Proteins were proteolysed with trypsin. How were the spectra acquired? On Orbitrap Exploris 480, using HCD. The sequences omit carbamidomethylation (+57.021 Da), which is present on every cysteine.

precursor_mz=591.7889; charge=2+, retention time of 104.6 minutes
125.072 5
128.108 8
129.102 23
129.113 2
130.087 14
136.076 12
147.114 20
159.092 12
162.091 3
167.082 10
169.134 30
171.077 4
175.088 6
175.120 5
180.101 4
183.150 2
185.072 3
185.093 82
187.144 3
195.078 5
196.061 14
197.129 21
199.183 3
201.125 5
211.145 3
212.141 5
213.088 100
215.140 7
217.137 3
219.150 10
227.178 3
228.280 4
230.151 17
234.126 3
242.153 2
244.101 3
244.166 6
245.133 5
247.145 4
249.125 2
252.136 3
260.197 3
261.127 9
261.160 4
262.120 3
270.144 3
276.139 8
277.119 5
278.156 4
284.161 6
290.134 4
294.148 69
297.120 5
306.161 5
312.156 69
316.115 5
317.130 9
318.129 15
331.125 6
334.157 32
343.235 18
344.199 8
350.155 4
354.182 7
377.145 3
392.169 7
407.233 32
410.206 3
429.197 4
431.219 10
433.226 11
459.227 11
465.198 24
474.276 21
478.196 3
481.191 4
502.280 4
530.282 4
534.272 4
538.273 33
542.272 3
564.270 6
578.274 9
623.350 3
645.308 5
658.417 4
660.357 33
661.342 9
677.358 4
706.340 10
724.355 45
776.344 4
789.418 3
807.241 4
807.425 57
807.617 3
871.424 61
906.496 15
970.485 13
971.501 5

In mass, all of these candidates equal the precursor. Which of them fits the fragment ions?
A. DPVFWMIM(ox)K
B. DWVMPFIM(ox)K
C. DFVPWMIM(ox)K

A, peptide DPVFWMIM(ox)K. How many b and y ions does each candidate match? 13 for A, 5 for B and 9 for C.

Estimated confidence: high
Marked peaks: {"b2+": 213.088, "a2+": 185.093, "y2+": 294.148, "b3+": 312.156, "y6+": 871.424, "y6-CH4SO+": 807.425, "y5+": 724.355, "y5-CH4SO+": 660.357, "y4+": 538.273, "internal FW": 334.157, "y3+": 407.233, "internal PV-CO": 169.134, "internal FWM": 465.198, "y1-H2O+": 129.102, "y4-CH4SO+": 474.276, "internal PV": 197.129, "y1+": 147.114, "y3-CH4SO+": 343.235, "y2-CH4SO+": 230.151, "y7-CH4SO+": 906.496, "internal WM": 318.129, "y1-NH3+": 130.087, "y7+": 970.485, "immonium W": 159.092, "internal VFW": 433.226, "b4+": 459.227, "internal VF-CO": 219.150, "y4-NH3++": 261.127, "internal PVF": 344.199, "y2-H2O+": 276.139, "internal MIM(ox)": 392.169, "a3+": 284.161, "internal VFWM": 564.270, "b2-H2O+": 195.078, "internal FW-CO": 306.161, "b5+": 645.308, "internal MI": 245.133, "y2-NH3+": 277.119, "internal WM-CO": 290.134, "internal VF": 247.145, "y8-CH4SO++": 502.280, "y8++": 534.272, "b6+": 776.344, "internal MI-CO": 217.137}